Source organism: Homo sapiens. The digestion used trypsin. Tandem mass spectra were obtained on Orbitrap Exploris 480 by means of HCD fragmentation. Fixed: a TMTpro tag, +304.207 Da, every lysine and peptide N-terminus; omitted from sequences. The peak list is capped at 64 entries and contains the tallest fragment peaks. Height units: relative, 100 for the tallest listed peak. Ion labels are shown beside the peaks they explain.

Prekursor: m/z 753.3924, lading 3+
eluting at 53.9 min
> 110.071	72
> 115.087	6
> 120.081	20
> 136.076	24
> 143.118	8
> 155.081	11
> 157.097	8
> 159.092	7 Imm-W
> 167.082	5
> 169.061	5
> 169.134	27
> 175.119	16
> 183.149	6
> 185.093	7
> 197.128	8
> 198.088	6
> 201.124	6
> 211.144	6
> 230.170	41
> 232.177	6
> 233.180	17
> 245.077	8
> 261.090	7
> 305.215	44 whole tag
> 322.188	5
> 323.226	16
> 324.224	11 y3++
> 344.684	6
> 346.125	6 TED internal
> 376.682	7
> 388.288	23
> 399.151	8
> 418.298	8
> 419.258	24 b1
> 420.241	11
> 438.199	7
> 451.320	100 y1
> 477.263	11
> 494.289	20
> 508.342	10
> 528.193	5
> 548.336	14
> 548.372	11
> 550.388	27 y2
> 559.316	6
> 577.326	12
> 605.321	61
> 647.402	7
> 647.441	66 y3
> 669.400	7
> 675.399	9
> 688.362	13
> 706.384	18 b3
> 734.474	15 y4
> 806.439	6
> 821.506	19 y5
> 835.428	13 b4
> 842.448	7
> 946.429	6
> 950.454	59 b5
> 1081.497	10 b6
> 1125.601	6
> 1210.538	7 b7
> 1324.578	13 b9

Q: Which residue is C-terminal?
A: Residue: lysine (K).

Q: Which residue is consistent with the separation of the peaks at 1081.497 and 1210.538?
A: The spacing of 129.041 matches glutamate (E), whose residue mass is 129.043.

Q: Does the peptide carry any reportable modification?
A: No, none.

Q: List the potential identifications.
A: NWTEDMEGGISSPVK, secure, 99%

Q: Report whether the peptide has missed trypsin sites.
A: No.

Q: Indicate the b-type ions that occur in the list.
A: b1, b3, b4, b5, b6, b7 and b9.

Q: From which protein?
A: Nuclear factor 1 C-type (NFIC, P08651), residues 312 to 326.